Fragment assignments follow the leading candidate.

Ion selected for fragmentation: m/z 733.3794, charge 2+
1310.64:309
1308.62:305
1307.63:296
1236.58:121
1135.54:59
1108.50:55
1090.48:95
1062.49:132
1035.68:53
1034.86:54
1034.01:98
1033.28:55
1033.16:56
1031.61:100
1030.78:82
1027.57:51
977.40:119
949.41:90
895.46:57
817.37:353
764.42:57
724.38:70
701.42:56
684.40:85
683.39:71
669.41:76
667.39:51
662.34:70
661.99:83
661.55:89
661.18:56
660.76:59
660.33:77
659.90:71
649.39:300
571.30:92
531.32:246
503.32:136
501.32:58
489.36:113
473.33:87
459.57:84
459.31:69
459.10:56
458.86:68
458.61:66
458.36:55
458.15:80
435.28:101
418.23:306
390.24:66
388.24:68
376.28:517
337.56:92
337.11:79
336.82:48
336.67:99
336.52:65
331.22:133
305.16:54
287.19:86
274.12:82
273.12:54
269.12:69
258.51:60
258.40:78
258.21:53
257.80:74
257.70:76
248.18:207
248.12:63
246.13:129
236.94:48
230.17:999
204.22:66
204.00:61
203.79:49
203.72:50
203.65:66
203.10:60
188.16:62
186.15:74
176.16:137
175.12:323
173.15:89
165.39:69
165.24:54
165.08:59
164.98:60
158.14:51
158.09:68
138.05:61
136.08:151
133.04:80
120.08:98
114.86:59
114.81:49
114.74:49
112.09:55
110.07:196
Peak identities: 110.07: imm. H, 133.04: imm. C(cam), 230.17: whole tag, 331.22: b1+, 376.28: y1+, 489.36: y2+, 649.39: y3+, 724.38: p-H2O++, 764.42: y4+, 817.37: b5+, 949.41: a6+, 977.40: b6+, 1062.49: a7+, 1090.48: b7+, 1135.54: y7+
Plausible peptides:
1. [TMT6plex]-TSHM[Oxidation]DC[Carbamidomethyl]IK[TMT6plex]: fair, 65%
2. [TMT6plex]-TSH[Oxidation]MDC[Carbamidomethyl]IK[TMT6plex]: speculative, 30%
Taxon: Bos taurus | Neutral mass: 1464.744 Da

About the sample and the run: The sample was sourced from Mus musculus. Sample details: material: primary lung fibroblasts; tmt channels: control, hypoosmotic, hyperosmotic, low temperature, high temperature (duplicates) mixed in one run. The peptides come from proteins digested with trypsin. Note that the data were acquired on Q Exactive with HCD fragmentation.